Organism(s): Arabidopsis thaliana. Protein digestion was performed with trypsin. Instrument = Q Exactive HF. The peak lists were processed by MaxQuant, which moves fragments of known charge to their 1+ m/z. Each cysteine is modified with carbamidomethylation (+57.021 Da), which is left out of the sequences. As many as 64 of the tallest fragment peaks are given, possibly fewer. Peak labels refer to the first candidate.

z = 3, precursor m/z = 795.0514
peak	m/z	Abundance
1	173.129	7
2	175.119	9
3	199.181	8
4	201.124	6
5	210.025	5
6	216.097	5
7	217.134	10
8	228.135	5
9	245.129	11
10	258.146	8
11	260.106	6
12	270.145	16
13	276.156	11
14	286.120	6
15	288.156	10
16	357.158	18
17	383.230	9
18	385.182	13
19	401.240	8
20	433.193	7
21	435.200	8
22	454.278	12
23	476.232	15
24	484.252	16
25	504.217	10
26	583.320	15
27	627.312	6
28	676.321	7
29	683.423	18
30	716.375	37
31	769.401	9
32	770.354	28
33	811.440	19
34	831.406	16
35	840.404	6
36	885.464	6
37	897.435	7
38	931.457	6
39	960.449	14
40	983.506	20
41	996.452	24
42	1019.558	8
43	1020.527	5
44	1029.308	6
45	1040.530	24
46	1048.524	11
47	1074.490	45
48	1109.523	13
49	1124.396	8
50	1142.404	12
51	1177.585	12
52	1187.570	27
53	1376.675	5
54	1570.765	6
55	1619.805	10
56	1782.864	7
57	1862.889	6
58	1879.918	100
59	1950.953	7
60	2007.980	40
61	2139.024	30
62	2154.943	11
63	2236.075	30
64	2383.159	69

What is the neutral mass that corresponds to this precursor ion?
Multiplying (m/z − 1.00728) by 3 gives a neutral mass of 2382.132 Da.

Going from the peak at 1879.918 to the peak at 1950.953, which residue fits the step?
The residue matching the gap of 71.035 is alanine (A), residue mass 71.037.

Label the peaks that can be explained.
276.16 y2 | 676.32 y6 | 983.51 y9 | 1040.53 y10 | 1177.59 y11 | 1619.81 y16 | 1782.86 y17 | 1879.92 y18 | 1950.95 y19 | 2007.98 y20 | 2139.02 y21 | 2236.08 y22 | 245.13 b2 | 433.19 b4 | 258.15 y2-18 | 931.46 y18-18^2 | 217.13 a2 | 216.10 int(TGG) | 260.11 int(MGA) | 357.16 int(PMGA)

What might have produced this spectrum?
#1 FPMGAPYTGGNIHGPPLGDLDEK, 99%

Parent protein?
Pantothenate kinase 2 (PANK2, Q8L5Y9), residues 441 to 463 (shared; other genes: 1).

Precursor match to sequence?
The expected m/z is 795.0511, making the error +0.4 ppm.

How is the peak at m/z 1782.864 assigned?
Peak m/z 1782.864 -> y17: the last 17 residues (YTGGNIHGPPLGDLDEK), charge 1+.

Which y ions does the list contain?
y2, y6, y9, y10, y11, y16, y17, y18, y19, y20, y21 and y22.